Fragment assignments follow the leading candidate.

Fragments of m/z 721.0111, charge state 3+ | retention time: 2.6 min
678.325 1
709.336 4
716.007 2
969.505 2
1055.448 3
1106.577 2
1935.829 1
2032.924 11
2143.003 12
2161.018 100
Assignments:
1055.448 → y11
2032.924 → y20
969.505 → b9
1106.577 → b10
2161.018 → precursor
Top hit: KPLTTSGFHHSEEGTSSSGSK
P(correct): 60%
Close rivals: something else [40%]

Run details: Material from Homo sapiens was analysed. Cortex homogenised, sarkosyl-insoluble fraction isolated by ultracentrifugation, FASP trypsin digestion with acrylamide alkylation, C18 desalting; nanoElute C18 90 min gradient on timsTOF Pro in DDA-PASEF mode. Conditions of this sample: material: cerebral cortex; clinical group: chronic traumatic encephalopathy; extract: sarkosyl-insoluble fraction. Proteins were digested with trypsin. MS/MS acquired on timsTOF Pro.